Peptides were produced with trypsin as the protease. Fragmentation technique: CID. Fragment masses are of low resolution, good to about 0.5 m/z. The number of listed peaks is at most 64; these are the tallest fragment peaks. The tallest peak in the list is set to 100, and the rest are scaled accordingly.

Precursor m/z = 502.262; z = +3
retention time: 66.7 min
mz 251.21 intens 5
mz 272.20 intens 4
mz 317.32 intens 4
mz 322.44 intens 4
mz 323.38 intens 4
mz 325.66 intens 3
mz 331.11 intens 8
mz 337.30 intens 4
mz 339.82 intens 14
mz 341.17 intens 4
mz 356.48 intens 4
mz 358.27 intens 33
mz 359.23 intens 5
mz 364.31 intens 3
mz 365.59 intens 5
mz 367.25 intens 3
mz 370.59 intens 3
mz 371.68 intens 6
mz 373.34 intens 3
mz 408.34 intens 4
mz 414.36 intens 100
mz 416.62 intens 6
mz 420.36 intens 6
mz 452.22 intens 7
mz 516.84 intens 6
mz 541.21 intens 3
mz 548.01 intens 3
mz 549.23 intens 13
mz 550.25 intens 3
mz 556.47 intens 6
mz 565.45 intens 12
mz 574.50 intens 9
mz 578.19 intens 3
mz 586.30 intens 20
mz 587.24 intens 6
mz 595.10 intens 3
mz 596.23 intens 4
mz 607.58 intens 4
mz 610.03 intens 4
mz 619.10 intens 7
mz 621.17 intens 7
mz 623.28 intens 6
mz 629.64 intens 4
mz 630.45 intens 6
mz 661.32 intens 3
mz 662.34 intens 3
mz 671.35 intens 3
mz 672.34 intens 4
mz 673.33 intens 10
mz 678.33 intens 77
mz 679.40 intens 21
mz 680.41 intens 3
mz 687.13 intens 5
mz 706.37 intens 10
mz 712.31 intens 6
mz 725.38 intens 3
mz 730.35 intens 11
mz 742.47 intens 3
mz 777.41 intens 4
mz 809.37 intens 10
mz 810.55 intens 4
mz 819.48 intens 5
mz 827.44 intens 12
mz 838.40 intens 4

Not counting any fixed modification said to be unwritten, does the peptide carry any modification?
Negative.

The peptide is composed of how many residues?
A total of 14 residues.

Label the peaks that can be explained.
b(2) at 251.21 | b(6)^2 at 339.82 | y(3)-17 at 341.17 | y(3) at 358.27 | y(3)+i at 359.23 | b(3) at 364.31 | y(8)^2 at 414.36 | b(5) at 549.23 | b(5)+i at 550.25 | b(11)-18^2 at 565.45 | b(11)^2 at 574.50 | y(5) at 586.30 | y(5)+i at 587.24 | b(6)-17 at 661.32 | y(6) at 673.33 | b(6) at 678.33 | b(6)+i at 679.40 | y(7) at 730.35 | y(8)-18 at 809.37 | y(8)-18+i at 810.55 | y(8) at 827.44

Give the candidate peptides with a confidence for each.
- LHLANEPGSLDPNK (99%)

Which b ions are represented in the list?
b2, b3, b5, b6 and b11.